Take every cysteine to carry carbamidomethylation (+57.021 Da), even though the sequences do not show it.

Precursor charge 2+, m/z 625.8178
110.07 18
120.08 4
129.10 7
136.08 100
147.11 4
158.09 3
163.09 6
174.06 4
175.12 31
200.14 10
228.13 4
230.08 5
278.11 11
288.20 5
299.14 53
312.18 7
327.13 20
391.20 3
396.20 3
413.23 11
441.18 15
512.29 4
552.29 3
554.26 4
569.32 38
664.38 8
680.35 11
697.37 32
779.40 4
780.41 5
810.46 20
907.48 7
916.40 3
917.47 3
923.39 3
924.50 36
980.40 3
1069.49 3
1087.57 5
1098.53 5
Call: YYNLQGVTHR
Conf.: near certain, 99%
Modified residues: none
Formula: C56H83N17O16
Theoretical neutral mass: 1249.6204 Da
Measured neutral mass: 1249.621 Da
Cleavage: one end was not made by the enzyme
Residues whose order the peaks leave open: none
Fragment assignments: immonium H 110.07; immonium Y 136.08; y1-NH3 158.09; y1 175.12; NL-CO internal 200.14; NL internal 228.13; YN internal 278.11; a2 299.14; y2 312.18; b2 327.13; YNL internal 391.20; y3-NH3 396.20; y3 413.23; b3 441.18; y4 512.29; y5-NH3 552.29; b4 554.26; y5 569.32; y6-NH3 680.35; y6 697.37; y7 810.46; y8-NH3 907.48; y8 924.50; y9 1087.57

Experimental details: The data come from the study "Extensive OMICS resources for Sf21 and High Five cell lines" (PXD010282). Organisms in this study: Spodoptera frugiperda and Trichoplusia ni. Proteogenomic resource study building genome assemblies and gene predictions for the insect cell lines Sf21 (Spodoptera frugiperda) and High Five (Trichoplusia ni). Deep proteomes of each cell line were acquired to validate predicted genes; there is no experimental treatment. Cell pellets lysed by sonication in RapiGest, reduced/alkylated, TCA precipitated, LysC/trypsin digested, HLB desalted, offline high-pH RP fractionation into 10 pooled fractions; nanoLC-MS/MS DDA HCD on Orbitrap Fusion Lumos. Recorded for this sample: strain: Sf21; material: cells; extract: tryptic peptides, high pH reversed-phase prefractionated; method: MaxQuant Andromeda peak list, HCD FTMS. Enzymatic digestion was performed using trypsin. Peaks come from MaxQuant's processed lists, in which most multiply charged fragments are given as 1+.